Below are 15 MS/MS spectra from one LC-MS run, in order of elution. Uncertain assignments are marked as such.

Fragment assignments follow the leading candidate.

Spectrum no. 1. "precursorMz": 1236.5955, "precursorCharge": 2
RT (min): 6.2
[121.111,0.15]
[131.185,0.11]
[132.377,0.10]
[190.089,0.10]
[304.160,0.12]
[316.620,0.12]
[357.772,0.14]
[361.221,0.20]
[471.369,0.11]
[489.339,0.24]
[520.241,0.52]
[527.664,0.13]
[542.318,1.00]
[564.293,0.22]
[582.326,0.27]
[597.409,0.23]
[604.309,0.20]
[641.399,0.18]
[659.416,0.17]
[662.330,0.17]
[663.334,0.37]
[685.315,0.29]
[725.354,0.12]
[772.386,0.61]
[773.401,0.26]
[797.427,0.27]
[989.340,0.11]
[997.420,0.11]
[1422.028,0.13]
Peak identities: none
Candidates: not identified
Observed mass: 2471.176 Da

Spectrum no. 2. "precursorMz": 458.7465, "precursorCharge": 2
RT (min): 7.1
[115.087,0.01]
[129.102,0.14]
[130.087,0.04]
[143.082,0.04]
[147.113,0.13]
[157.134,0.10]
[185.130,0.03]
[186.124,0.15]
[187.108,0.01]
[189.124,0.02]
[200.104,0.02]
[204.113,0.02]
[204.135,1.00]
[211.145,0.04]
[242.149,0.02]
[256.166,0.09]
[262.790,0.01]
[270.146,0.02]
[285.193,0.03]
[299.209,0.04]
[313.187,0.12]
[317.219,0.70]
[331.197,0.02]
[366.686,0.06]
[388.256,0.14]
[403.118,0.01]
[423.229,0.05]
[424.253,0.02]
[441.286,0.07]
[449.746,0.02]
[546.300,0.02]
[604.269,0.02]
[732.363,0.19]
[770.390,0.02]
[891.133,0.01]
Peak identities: 147.113 -> y1, 546.300 -> y4, 732.363 -> y6, 366.686 -> y6^2+, 423.229 -> y7^2+, 185.130 -> b2, 242.149 -> b3, 770.390 -> b7, 129.102 -> y1-H2O, 130.087 -> y1-NH3, 157.134 -> a2, 449.746 -> parent-H2O^2+
Candidates:
* ALGEENRK | 0.85
Intensity explained: 24%; Bonds covered: 5 of 7; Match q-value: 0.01; Observed mass: 915.478 Da; Residues the ladder does not order: E5-R7

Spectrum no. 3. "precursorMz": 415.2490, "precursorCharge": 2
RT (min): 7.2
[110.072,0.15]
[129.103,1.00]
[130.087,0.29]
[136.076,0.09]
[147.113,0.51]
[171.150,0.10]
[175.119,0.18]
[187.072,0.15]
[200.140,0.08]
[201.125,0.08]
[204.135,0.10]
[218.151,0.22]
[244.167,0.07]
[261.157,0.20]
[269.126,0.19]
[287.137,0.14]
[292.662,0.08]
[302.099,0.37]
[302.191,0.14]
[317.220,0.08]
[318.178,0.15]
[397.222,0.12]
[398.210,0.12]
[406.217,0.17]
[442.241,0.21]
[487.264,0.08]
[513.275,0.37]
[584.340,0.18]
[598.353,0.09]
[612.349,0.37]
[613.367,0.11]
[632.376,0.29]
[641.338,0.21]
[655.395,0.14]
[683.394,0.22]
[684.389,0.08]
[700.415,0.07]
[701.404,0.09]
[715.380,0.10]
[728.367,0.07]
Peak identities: 147.113 -> y1, 218.151 -> y2, 317.220 -> y3, 442.241 -> b4, 513.275 -> b5, 612.349 -> b6, 129.103 -> y1-H2O, 130.087 -> y1-NH3, 200.140 -> y2-H2O, 201.125 -> y2-NH3
Candidates:
* RVADAVAK | 0.85
Intensity explained: 43%; Bonds covered: 4 of 7; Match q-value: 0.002; Observed mass: 828.483 Da; Residues the ladder does not order: R1-D4

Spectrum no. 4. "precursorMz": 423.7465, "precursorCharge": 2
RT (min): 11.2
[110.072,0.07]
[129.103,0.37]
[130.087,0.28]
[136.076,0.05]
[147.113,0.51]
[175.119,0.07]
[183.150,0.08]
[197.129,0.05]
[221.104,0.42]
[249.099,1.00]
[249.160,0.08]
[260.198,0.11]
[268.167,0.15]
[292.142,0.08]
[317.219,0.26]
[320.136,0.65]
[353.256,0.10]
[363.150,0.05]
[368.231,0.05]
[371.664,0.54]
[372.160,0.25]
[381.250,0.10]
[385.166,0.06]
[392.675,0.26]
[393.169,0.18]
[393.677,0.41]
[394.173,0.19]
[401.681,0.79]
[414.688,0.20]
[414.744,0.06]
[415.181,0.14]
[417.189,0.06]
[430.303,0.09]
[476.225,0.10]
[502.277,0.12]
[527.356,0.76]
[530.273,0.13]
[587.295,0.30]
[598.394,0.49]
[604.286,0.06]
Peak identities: 147.113 -> y1, 260.198 -> y2, 317.219 -> y3, 530.273 -> b4, 587.295 -> b5, 129.103 -> y1-H2O, 130.087 -> y1-NH3, 502.277 -> a4, 414.744 -> parent-H2O^2+, 110.072 -> H immonium, 136.076 -> Y immonium
Candidates:
* HYKTGLK | 0.25
* KHYTGLK | 0.10
Different peptides fit this precursor.
Observed mass: 845.478 Da

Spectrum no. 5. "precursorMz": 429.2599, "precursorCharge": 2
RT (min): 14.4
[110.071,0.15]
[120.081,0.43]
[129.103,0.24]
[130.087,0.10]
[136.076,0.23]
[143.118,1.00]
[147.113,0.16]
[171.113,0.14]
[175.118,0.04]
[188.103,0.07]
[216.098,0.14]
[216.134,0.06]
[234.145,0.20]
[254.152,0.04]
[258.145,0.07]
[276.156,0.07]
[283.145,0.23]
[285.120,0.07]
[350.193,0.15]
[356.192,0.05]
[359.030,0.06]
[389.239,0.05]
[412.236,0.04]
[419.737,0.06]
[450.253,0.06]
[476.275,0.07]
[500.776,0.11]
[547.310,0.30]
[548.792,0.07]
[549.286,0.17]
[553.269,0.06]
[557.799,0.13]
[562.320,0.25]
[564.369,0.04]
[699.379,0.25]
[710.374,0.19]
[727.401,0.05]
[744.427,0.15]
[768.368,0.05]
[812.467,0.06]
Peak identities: 147.113 -> y1, 276.156 -> y2, 389.239 -> y3, 744.427 -> y6, 356.192 -> b3, 129.103 -> y1-H2O, 130.087 -> y1-NH3, 258.145 -> y2-H2O, 727.401 -> y6-NH3
Candidates:
* INQILEK | 0.45
* INQLLEK | 0.45
Leucine and isoleucine cannot be told apart here.
Observed mass: 856.505 Da

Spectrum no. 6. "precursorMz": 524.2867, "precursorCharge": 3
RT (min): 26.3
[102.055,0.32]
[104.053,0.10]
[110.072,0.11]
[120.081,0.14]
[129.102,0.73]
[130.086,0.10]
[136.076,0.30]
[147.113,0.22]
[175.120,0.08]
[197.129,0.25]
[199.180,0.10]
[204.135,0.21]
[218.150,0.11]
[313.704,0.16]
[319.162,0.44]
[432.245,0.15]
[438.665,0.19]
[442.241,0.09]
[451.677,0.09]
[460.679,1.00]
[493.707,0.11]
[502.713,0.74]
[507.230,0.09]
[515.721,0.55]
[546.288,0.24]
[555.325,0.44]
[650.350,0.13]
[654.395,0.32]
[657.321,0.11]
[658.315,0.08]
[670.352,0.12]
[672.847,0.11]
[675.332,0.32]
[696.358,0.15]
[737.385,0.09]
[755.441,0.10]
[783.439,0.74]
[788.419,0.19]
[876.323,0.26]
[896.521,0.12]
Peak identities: none
Candidates: unassigned
Observed mass: 1569.838 Da

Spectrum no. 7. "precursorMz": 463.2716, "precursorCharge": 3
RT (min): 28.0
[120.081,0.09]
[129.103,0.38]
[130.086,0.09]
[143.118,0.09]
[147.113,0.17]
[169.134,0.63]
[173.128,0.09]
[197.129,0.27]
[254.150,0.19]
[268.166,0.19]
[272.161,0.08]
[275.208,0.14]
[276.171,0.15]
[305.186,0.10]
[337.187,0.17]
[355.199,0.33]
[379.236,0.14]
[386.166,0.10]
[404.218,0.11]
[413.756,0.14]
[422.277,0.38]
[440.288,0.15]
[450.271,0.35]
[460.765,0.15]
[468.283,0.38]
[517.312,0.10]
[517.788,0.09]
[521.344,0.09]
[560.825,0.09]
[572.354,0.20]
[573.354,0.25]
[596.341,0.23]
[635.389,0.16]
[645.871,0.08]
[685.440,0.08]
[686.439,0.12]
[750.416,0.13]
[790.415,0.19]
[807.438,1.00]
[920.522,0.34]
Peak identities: none
Candidates: no peptide assigned
Observed mass: 1386.793 Da

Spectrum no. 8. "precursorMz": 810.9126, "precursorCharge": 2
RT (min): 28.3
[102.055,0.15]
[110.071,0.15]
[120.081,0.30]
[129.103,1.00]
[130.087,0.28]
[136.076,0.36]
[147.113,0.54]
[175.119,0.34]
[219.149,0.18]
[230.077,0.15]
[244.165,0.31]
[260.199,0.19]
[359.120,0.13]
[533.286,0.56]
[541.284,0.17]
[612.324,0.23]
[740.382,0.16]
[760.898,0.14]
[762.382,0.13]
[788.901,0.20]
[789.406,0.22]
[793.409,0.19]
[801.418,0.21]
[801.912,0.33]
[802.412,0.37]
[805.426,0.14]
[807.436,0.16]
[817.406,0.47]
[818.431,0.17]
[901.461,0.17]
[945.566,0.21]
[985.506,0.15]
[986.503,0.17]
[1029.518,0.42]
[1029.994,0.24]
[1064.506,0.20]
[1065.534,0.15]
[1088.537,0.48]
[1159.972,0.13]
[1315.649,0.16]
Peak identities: 175.119 -> y1, 817.406 -> b7, 985.506 -> b9, 801.912 -> parent-H2O^2+, 102.055 -> E immonium, 120.081 -> F immonium, 802.412 -> parent-H2O^2+ 13C, 986.503 -> b9 13C
Candidates:
* KEVESLMPAFGDAAR | 0.45
Observed mass: 1619.811 Da
Another precursor seems to contribute: NDEAAPLELRGPNYPNYAMNVGHQGEYAGIAQAAHSAR, 5+, precursor 811.39. Ions: 230.077 -> b2, 359.120 -> b3, 541.284 -> y5, 612.324 -> y6, 740.382 -> y7

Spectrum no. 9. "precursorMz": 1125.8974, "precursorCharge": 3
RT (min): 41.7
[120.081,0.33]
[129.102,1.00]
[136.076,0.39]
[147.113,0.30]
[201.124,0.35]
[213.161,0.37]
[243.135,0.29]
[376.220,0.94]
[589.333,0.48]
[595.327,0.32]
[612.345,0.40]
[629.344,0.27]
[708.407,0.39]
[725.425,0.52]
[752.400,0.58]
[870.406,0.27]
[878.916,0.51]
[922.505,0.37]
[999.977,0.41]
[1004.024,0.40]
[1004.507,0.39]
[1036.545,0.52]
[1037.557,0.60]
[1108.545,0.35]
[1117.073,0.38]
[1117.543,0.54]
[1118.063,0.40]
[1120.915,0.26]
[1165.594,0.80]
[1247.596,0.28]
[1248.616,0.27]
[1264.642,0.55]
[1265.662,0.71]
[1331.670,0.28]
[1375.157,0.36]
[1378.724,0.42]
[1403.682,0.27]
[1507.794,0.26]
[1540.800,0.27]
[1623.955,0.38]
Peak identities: 147.113 -> y1, 376.220 -> y3, 589.333 -> y5, 752.400 -> y6, 922.505 -> y8, 1036.545 -> y9, 1165.594 -> y10, 1264.642 -> y11, 612.345 -> b5, 725.425 -> b6, 999.977 -> b17^2+, 129.102 -> y1-H2O, 595.327 -> b5-NH3, 708.407 -> b6-NH3, 1108.545 -> b10-NH3, 1247.596 -> b22-NH3^2+, 201.124 -> VT internal, 213.161 -> IV internal, 243.135 -> EI internal, 136.076 -> Y immonium
Candidates:
* QNQKIIGIDDEDEEEIEIVENGLYNVTQK | 0.75
* QNQKIIGIDDENEEEIEIVENGLYNVTQK with an M+1 precursor | 0.15
Different peptides fit this precursor.
Observed mass: 3374.670 Da

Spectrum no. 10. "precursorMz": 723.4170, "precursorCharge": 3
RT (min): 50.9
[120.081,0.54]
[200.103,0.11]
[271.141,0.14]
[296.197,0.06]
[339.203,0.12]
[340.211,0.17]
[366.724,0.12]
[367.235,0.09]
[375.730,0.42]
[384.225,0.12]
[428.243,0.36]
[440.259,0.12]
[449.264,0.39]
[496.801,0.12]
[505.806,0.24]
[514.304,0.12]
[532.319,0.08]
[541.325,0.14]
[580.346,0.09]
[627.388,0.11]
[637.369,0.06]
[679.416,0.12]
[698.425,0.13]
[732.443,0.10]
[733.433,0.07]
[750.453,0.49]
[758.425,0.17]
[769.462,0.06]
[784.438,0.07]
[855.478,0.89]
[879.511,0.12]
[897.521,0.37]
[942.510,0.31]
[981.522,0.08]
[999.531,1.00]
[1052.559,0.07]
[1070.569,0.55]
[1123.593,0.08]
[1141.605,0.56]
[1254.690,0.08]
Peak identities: none
Candidates: unknown
Observed mass: 2167.229 Da

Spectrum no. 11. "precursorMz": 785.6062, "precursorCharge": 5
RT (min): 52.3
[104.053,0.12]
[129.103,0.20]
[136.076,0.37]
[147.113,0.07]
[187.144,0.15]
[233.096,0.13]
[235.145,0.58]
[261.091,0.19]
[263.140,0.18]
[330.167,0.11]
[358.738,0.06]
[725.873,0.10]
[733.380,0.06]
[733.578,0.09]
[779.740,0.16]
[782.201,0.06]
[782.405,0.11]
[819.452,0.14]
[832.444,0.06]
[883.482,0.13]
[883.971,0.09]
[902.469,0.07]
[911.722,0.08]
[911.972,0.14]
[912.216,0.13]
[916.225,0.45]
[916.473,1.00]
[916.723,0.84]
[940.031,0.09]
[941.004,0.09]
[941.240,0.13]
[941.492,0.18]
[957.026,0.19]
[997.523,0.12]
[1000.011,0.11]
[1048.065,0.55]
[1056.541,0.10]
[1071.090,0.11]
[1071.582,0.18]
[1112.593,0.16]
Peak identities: none
Candidates: not identified
Observed mass: 3922.995 Da

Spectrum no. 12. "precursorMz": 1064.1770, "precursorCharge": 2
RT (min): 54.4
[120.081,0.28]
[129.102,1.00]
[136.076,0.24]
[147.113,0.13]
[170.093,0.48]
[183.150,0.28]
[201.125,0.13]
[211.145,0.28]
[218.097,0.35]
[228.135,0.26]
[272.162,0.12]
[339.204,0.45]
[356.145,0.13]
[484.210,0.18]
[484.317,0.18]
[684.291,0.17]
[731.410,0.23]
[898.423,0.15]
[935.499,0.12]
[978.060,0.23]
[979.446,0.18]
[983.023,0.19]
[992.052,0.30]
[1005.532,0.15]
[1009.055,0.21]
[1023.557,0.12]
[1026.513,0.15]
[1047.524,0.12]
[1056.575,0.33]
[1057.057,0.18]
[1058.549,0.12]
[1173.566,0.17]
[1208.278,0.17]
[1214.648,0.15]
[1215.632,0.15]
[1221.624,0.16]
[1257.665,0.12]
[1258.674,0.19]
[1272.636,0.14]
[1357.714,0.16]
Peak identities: none
Candidates: unidentified
Observed mass: 2126.339 Da

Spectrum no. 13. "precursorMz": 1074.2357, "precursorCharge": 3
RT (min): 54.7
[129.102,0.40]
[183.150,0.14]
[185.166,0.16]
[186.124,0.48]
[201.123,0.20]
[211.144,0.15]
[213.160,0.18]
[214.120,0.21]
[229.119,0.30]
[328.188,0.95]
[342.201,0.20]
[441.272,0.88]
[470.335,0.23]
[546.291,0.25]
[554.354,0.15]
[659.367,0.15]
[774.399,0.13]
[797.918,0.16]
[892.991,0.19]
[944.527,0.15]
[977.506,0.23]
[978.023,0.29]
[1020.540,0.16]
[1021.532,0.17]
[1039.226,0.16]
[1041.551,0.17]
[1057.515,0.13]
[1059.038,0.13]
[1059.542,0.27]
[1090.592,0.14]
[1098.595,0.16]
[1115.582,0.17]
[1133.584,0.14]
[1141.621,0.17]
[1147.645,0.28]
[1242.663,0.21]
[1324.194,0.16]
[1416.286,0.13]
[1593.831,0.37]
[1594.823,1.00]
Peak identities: none
Candidates: no reliable match
Observed mass: 3219.685 Da
A peptide near this m/z would explain some peaks: DIVLLPTFEVFVDLPSSQK, 2+, precursor 1074.09. Ions: 229.119 -> b2, 328.188 -> b3, 441.272 -> b4, 546.291 -> y5, 554.354 -> b5, 659.367 -> y6, 774.399 -> y7, 1020.540 -> y9

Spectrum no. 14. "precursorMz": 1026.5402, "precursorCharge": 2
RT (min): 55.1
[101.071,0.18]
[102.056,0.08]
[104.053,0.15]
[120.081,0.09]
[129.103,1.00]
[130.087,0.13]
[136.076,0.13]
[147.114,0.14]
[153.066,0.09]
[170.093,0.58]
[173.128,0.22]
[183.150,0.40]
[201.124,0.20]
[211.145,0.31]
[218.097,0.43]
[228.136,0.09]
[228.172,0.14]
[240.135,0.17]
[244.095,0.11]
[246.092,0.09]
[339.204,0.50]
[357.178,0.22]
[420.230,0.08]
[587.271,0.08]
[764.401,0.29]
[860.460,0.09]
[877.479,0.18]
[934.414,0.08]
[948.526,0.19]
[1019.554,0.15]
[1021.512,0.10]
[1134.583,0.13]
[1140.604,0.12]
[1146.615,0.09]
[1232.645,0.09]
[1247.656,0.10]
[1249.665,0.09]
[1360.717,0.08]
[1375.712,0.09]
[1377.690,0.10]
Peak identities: none
Candidates: not identified
Observed mass: 2051.066 Da

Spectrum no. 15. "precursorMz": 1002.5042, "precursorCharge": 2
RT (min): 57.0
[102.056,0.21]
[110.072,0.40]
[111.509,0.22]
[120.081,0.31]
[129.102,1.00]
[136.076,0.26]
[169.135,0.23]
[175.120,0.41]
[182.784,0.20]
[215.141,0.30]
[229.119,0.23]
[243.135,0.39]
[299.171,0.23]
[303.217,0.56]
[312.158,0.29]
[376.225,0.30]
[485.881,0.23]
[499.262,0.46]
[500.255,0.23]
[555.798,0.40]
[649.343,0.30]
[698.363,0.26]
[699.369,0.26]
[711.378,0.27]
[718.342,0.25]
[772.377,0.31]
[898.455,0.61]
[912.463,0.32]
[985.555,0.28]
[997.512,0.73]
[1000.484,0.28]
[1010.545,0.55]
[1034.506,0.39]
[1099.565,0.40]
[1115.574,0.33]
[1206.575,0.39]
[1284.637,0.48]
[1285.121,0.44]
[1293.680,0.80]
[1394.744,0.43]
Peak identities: none
Candidates: unknown
Observed mass: 2002.994 Da

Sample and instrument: Species listed for the study: Nitratidesulfovibrio vulgaris str. Hildenborough and Methanococcus maripaludis S2. Experimental condition: treatment: monoculture; material: whole cells; medium: CCMA medium, anaerobic, 37 °C; time: stationary phase. Digested with trypsin. Acquired on Orbitrap Exploris 480 with HCD.